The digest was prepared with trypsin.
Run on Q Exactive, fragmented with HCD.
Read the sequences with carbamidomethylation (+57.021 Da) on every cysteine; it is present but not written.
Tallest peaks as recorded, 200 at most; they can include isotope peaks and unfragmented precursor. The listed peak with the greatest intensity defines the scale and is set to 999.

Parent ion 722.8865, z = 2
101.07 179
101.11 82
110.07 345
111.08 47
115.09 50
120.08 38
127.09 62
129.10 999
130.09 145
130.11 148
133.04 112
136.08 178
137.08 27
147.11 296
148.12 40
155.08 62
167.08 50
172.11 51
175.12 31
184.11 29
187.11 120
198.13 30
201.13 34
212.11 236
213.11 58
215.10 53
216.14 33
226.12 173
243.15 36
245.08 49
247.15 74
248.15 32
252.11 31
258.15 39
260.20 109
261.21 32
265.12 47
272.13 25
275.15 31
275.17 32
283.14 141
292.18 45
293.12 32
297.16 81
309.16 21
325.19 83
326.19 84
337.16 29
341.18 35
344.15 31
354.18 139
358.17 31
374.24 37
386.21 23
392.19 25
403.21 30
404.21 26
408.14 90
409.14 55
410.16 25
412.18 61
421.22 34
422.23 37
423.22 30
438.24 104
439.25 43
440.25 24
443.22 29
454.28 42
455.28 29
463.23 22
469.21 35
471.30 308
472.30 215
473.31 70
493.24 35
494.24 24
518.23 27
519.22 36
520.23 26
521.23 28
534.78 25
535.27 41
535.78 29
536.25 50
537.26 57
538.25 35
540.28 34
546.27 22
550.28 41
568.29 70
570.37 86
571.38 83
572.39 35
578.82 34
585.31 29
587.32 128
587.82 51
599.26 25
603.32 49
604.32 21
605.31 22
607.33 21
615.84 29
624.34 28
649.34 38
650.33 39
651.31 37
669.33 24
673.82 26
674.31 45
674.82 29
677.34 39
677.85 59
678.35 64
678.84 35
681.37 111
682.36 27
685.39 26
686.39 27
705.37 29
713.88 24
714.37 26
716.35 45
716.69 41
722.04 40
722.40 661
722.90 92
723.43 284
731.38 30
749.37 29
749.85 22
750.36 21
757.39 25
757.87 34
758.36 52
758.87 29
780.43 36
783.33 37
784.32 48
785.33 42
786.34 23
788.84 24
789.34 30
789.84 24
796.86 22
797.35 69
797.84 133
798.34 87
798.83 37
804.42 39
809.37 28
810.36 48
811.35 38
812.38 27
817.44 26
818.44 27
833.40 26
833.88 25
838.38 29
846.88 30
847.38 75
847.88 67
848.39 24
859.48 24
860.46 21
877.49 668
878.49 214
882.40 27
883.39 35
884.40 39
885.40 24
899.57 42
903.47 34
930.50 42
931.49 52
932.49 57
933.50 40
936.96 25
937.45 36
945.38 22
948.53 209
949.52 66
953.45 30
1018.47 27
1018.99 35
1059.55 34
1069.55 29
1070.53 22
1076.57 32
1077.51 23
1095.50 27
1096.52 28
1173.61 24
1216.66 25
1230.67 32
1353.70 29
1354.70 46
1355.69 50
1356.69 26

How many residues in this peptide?
Its length is 14 residues.

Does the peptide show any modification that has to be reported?
No modification to report.

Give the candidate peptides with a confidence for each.
DVGPQAPVGSVYQK
Conf.: 0.99

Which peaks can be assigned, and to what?
  129.10 y1-H2O+
  877.49 y8+
  147.11 y1+
  878.49 y8+ iso1
  948.53 y9+
  101.07 imm Q
  136.08 imm Y
  130.11 y1-H2O+ iso1
  130.09 y1-NH3+
  283.14 GPQ internal
  354.18 GPQA internal
  587.32 y11++
  187.11 a2+
  681.37 y6+
  438.24 y3+
  325.19 APVG internal
  101.11 imm K
  568.29 b6+
  932.49 y9-NH3+ iso1
  215.10 b2+
  931.49 y9-NH3+
  587.82 y11++ iso1
  603.32 PVGSVY internal
  930.50 y9-H2O+
  933.50 y9-NH3+ iso2
  148.12 y1+ iso1
  258.15 y2-NH3+
  780.43 y7+
  341.18 PVGS internal
  421.22 y3-NH3+
  578.82 y11-NH3++
  1059.55 y10-NH3+
  1076.57 y10+
  1230.67 y12+
  275.17 y2+
  615.84 y12++
  624.34 y5+
  137.08 imm Y iso1
  714.37 p-NH3++
  272.13 b3+
  859.48 y8-H2O+
  713.88 p-H2O++
  604.32 PVGSVY internal iso1
  607.33 y5-NH3+
  860.46 y8-NH3+

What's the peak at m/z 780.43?
The ion y7+ gives the peak at m/z 780.43; it corresponds to the last 7 residues (VGSVYQK), charge 1+.

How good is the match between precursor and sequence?
The calculated m/z equals 722.8752; accordingly, the error equals +15.7 ppm.